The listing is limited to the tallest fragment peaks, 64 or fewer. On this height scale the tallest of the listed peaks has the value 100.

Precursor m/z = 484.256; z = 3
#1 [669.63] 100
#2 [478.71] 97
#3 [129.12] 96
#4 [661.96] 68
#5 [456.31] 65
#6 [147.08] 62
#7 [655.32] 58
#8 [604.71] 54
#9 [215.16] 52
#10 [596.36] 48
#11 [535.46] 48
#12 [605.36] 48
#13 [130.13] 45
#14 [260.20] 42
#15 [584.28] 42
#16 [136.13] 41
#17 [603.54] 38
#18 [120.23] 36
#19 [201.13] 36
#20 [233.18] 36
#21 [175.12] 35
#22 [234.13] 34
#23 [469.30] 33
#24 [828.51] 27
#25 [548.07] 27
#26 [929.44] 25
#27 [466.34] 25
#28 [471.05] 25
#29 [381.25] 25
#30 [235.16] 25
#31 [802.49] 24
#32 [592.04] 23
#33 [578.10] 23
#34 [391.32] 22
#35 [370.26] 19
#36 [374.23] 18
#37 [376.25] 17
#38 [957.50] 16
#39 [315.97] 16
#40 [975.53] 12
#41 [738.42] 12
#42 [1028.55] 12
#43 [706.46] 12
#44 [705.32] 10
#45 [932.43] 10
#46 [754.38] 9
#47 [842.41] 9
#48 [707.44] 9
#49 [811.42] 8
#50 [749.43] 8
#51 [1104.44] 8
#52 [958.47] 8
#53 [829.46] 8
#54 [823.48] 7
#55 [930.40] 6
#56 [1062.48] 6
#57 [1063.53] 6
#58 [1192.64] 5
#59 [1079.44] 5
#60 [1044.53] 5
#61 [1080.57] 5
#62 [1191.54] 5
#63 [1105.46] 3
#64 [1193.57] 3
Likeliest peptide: KM(+15.99)IGDKMHFSLK [possible, 55%]; else KMIGDKM(+15.99)HFSLK [possible, 45%]
These differ only in where the modification sits.
Protein's organism: Mus musculus | Neutral mass: 1449.746 Da
Matched peaks (first sequence):
immonium F 120.23
y1-H2O 129.12
y1 147.08
y2 260.20
b10++ 596.36
y11++ 661.96
b7-H2O 802.49
b8 957.50
b8 M+1 958.47
y9-H2O 1044.53
y9 1062.48
b9 1104.44
b9 M+1 1105.46
b10 1191.54

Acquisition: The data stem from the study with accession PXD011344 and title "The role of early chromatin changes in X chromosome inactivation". Species sampled: Mus musculus. Peptides were produced with trypsin as the protease. Instrument: Orbitrap Fusion; fragmentation: HCD. Fragments were measured at unit resolution, so match them within 0.5 m/z.